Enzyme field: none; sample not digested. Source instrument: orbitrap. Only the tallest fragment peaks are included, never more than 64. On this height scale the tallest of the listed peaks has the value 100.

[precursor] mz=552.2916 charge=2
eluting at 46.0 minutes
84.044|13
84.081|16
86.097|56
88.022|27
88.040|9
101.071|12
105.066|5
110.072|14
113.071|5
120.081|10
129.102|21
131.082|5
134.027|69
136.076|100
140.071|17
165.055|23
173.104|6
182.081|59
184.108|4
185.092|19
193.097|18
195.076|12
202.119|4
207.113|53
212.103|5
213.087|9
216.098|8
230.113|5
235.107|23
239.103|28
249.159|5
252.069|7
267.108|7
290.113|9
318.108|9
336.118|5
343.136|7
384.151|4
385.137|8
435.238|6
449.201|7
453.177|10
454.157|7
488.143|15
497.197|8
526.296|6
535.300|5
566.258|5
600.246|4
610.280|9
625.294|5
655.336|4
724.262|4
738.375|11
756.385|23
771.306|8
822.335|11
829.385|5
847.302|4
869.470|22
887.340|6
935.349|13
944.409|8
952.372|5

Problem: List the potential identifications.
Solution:
1) AYLTEHEKI, very strong, 99%

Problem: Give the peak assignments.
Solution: 84.044 (imm. E-18), 84.081 (imm. K-17), 86.097 (imm. L/I), 110.072 (imm. H), 136.076 (imm. Y), 207.113 (a2), 235.107 (b2), 435.238 (y7^2+), 497.197 (int TEHE), 526.296 (y4), 655.336 (y5), 738.375 (y6-18), 756.385 (y6), 869.470 (y7)

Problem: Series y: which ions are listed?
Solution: y4, y5, y6 and y7.

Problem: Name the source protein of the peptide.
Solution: Zinc finger protein 260 (ZNF260, Q3ZCT1), residues 149 to 157.

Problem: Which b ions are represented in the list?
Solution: b2.